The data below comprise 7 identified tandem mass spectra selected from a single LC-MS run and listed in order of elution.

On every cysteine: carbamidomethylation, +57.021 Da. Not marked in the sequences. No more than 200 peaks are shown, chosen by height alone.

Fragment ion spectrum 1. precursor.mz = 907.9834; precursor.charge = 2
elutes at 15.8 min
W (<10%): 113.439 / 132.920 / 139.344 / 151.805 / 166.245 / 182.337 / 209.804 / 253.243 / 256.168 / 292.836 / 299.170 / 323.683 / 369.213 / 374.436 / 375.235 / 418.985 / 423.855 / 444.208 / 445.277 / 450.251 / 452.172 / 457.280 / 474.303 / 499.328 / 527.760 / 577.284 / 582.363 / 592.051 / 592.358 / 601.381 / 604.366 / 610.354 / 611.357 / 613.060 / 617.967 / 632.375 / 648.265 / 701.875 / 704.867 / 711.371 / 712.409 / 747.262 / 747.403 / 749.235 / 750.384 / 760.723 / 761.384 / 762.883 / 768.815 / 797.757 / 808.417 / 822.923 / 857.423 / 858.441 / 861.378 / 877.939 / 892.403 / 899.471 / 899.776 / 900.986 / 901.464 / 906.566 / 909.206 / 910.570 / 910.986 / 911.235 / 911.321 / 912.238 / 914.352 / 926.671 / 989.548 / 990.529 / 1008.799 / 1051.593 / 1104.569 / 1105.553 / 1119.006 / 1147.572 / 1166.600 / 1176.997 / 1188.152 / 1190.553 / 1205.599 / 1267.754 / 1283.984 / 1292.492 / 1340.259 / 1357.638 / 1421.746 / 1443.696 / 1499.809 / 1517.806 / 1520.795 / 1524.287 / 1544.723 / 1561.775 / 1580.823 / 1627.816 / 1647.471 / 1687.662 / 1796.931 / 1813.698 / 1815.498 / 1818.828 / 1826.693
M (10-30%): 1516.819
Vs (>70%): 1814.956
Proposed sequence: VAQPTITDNKDGTVTVR - 0.90
Precursor error: -0.6 ppm
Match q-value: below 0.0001
Neutral mass: 1813.952 Da
Matched peaks: precursor at 1814.956 | y14 at 1516.819 | y11 at 1205.599 | y6 at 632.375 | y10 at 1104.569 | b15-NH3++ at 762.883 | a6 at 582.363 | y7 at 747.403 | y15++ at 822.923 | y9 at 989.548 | b6 at 610.354 | y4-NH3 at 457.280 | b3 at 299.170 | b8-H2O at 808.417 | b6 M+1 at 611.357 | y15-NH3 at 1627.816 | y3 at 375.235 | y4 at 474.303 | precursor-NH3++ at 899.471 | y16++ at 858.441 | y13-NH3++ at 701.875 | y14-NH3++ at 750.384

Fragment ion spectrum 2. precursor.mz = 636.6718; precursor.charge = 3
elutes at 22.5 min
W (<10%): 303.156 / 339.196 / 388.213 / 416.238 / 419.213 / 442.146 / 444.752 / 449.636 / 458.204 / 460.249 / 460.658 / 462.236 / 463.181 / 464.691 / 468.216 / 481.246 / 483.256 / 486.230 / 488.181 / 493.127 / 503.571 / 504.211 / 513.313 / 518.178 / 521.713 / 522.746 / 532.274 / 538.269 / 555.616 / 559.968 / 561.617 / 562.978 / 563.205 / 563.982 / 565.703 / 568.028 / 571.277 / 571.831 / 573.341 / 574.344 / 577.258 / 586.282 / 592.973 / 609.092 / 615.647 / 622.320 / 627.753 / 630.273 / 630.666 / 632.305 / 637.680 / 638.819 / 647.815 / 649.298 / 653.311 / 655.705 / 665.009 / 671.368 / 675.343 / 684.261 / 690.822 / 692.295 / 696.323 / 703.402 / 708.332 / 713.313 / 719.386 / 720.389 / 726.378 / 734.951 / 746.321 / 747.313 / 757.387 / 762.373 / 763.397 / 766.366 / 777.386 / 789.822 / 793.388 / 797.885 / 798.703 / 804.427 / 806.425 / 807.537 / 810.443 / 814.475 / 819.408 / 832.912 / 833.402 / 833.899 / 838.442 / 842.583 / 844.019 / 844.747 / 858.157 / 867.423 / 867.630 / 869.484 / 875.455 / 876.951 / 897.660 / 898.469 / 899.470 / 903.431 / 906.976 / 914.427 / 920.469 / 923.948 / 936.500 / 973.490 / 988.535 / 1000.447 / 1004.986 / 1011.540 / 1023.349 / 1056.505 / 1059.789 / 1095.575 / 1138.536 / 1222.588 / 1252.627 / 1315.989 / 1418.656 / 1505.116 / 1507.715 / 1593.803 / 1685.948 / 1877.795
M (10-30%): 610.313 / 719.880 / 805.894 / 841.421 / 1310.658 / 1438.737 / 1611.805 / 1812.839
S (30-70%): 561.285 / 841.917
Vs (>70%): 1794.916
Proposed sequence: ILAGDKNYITMDELRR - 0.99
Precursor error: +0.0 ppm
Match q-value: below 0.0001
Neutral mass: 1906.994 Da
Matched peaks: y15 at 1794.916 | y14++ M+1 at 841.917 | y10 at 1310.658 | y14++ at 841.421 | y11++ at 719.880 | y13++ at 805.894 | y11 at 1438.737 | y14-NH3++ at 832.912 | y7-NH3 at 903.431 | y7 at 920.469 | y4 at 573.341 | precursor-H2O+++ at 630.666 | b8 at 875.455 | y12++ at 777.386 | y4 M+1 at 574.344 | y6 at 819.408 | b9 at 988.535

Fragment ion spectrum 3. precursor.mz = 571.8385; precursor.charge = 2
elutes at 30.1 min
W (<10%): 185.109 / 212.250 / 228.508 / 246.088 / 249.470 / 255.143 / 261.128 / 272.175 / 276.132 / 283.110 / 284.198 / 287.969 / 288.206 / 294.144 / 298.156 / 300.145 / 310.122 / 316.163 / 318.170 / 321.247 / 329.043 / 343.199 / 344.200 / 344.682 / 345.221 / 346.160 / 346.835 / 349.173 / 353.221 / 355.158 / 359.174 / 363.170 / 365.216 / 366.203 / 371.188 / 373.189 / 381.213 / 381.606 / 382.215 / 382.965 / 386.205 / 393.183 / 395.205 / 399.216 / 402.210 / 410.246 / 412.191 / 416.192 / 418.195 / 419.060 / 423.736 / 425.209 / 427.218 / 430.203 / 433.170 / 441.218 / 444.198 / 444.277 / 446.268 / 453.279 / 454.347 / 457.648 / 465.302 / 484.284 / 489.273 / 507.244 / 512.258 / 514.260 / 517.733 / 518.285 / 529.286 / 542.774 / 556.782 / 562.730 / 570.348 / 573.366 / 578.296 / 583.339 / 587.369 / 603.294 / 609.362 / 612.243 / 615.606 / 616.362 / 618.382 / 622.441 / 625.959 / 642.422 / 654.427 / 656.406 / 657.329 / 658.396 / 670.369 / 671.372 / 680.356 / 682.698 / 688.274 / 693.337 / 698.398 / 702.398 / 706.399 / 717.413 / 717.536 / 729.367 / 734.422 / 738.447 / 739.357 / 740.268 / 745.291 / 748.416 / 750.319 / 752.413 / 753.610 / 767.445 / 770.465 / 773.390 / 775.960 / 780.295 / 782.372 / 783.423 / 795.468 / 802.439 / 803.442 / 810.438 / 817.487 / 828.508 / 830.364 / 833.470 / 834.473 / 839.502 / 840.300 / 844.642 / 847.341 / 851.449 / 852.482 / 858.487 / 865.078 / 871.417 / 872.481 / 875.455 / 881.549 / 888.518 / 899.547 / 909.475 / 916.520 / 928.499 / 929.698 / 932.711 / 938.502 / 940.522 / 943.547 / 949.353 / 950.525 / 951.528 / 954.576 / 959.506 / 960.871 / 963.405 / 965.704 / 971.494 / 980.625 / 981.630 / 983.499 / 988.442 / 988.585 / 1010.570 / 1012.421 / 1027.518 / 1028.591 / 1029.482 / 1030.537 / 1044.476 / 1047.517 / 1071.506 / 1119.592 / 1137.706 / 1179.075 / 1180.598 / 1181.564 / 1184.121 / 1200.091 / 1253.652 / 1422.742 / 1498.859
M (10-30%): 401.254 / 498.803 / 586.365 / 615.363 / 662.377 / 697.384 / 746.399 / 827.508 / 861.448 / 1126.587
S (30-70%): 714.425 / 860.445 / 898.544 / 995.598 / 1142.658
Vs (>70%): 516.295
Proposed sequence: FPAIQNLALR - 0.99
Precursor error: +1.5 ppm
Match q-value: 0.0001
Neutral mass: 1141.662 Da
Matched peaks: precursor at 1142.658 | y9 at 995.598 | y6 at 714.425 | y8 at 898.544 | y7 at 827.508 | y5 at 586.365 | y5 M+1 at 587.369 | y8 M+1 at 899.547 | y7 M+1 at 828.508 | b3 at 316.163 | y2 at 288.206 | b3-H2O at 298.156

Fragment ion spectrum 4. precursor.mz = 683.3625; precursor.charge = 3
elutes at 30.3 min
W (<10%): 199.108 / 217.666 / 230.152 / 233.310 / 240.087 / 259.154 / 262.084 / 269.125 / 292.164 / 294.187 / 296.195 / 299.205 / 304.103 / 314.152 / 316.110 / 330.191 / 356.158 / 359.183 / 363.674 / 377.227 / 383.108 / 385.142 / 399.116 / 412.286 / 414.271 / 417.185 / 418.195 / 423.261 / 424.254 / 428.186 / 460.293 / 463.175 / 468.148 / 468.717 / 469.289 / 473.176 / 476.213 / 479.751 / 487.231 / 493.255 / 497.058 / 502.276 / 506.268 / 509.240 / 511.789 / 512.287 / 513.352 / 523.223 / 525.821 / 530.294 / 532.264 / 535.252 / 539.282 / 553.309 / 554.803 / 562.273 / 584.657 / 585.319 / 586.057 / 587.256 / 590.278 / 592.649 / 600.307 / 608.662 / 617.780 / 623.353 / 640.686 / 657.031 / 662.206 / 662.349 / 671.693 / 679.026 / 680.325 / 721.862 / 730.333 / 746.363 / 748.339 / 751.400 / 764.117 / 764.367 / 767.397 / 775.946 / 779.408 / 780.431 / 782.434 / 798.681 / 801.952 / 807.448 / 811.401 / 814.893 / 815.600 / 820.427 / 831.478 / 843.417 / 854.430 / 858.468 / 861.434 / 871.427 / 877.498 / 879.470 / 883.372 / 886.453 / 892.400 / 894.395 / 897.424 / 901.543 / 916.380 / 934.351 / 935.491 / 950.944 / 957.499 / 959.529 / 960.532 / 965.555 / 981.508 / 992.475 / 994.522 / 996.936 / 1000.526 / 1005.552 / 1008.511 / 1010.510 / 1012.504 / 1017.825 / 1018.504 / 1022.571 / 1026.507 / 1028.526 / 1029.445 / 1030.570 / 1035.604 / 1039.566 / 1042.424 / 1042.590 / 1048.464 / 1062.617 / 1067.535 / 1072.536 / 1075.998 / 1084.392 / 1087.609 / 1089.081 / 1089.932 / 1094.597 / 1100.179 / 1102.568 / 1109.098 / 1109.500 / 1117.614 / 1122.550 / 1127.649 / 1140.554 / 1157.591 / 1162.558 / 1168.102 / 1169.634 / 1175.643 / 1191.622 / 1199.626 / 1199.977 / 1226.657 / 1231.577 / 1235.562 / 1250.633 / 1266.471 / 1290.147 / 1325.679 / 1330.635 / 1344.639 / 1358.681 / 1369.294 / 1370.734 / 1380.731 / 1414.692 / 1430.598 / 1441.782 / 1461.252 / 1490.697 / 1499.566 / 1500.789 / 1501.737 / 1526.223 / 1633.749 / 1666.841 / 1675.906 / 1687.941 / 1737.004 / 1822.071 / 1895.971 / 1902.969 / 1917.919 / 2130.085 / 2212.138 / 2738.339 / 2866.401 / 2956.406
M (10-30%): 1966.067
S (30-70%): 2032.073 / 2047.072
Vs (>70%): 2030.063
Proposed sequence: EPAHLMSLFGGKPM[Oxidation]IIYK - 0.90
Precursor error: +1.1 ppm
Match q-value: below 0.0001
Neutral mass: 2047.066 Da
Matched peaks: y6 at 780.431 | b7-H2O at 748.339 | b8-H2O at 861.434 | y13 at 1500.789 | y10++ at 585.319 | b4-H2O at 417.185 | y14++ at 807.448 | b9 at 1026.507 | b11-H2O at 1122.550 | y10 at 1169.634 | y8-CH4SO at 901.543 | b12-H2O at 1250.633 | y9 at 1022.571 | y3 at 423.261 | y8 at 965.555 | a2 at 199.108 | b11 at 1140.554 | y9++ at 511.789 | y2-H2O at 292.164 | y9-NH3 at 1005.552 | b9-H2O at 1008.511

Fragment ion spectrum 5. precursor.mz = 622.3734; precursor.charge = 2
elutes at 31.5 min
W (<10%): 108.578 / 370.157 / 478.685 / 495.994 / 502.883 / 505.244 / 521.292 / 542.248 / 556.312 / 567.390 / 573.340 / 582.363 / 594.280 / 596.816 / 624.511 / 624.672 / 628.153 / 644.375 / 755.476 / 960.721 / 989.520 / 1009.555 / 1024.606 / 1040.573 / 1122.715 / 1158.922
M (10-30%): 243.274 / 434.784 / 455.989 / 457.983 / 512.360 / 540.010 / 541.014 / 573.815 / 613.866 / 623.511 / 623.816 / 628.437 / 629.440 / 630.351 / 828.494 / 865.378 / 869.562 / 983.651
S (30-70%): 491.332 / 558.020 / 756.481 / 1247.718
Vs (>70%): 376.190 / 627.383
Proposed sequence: DFLLKPELLR - 0.90
Precursor error: -1.1 ppm
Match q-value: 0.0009
Neutral mass: 1242.732 Da
Matched peaks: y5 at 627.383 | b3 at 376.190 | y8++ at 491.332 | y7++ at 434.784 | precursor-NH3++ at 613.866 | y6 at 755.476

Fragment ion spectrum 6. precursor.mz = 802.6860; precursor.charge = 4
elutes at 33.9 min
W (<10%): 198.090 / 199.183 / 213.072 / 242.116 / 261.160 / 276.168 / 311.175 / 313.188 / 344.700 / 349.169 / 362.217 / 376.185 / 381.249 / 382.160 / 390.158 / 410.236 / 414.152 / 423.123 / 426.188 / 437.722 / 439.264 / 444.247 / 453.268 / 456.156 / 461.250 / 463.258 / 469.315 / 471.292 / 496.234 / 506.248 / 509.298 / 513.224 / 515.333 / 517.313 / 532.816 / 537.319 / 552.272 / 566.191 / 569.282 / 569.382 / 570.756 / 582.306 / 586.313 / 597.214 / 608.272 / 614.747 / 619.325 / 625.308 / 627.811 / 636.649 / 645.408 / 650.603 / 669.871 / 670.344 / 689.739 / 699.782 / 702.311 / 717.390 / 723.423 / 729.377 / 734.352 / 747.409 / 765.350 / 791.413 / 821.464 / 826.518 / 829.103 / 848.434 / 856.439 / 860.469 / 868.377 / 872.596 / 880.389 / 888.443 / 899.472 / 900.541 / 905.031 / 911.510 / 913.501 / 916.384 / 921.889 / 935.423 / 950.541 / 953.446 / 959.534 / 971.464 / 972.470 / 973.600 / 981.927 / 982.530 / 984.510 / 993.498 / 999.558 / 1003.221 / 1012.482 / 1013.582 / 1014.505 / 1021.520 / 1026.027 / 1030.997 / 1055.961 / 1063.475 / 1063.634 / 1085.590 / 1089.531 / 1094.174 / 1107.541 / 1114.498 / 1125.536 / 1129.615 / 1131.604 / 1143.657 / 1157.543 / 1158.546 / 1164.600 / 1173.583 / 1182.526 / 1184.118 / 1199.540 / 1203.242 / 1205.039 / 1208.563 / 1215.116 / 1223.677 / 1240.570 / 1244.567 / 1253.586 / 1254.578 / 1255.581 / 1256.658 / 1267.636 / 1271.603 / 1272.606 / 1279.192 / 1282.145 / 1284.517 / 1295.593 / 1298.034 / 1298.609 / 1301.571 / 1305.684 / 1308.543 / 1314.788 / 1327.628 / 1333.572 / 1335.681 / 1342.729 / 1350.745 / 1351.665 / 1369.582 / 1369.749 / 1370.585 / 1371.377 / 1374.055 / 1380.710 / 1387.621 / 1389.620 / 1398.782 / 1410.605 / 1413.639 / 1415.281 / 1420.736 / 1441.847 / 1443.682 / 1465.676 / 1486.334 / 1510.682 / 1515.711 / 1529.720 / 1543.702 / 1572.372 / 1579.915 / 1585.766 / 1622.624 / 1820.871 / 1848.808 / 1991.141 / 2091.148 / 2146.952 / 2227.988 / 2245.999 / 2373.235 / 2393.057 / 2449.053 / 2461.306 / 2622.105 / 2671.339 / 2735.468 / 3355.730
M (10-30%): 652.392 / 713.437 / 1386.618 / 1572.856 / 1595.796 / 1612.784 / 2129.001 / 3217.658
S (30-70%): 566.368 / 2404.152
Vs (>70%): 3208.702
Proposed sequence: LSDGVFKPDTFHGLKNLM[Oxidation]QLNLAHNILR - 0.90
Precursor error: +3.9 ppm
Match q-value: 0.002
Neutral mass: 3206.715 Da
Matched peaks: y5 at 652.392 | y21 at 2461.306 | y6 at 723.423 | y8 at 950.541 | y4 at 515.333 | b22+++ at 829.103 | b7 at 747.409 | b21+++ at 791.413 | y11++ at 669.871 | y9 at 1063.634 | b16+++ at 586.313 | y26+++ at 1003.221 | y6++ at 362.217 | b12-NH3 at 1327.628

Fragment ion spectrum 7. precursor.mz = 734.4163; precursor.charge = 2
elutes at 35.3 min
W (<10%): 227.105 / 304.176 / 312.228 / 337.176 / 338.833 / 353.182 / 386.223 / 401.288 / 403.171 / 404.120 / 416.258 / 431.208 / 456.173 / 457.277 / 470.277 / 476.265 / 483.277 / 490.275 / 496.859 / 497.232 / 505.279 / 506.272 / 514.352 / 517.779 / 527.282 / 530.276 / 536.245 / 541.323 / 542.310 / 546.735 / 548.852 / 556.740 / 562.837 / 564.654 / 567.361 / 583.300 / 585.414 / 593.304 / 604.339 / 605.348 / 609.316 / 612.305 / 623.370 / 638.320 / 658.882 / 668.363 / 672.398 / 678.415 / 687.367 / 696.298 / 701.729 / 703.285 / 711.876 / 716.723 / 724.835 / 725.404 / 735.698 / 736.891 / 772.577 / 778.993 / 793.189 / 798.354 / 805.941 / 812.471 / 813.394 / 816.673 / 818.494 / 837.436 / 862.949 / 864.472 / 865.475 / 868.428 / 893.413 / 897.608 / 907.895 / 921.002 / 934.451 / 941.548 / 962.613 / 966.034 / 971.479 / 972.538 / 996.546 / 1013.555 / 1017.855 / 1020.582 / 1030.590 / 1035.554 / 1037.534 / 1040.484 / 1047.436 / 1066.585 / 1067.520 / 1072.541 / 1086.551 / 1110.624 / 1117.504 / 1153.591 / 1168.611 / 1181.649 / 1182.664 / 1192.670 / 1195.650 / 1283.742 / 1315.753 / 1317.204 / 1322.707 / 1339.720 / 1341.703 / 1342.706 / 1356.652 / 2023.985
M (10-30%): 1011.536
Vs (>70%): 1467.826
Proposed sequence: KGTAVFWYNLLR - 0.90
Precursor error: +10.0 ppm
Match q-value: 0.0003
Neutral mass: 1466.818 Da
Matched peaks: y7 at 1011.536 | precursor-H2O++ at 725.404 | b5 at 457.277 | y11 at 1339.720 | y6 at 864.472 | b9 at 1067.520 | y6 M+1 at 865.475 | y9 at 1181.649 | y8 at 1110.624 | y3 at 401.288 | y11-NH3 at 1322.707 | y7++ at 506.272 | b6 at 604.339

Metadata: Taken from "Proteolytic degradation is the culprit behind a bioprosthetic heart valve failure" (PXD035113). Sampled organism(s): Homo sapiens. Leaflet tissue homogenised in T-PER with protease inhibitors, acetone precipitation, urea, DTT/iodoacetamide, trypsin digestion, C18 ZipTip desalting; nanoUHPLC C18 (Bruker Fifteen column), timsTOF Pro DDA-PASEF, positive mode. Enzyme: trypsin.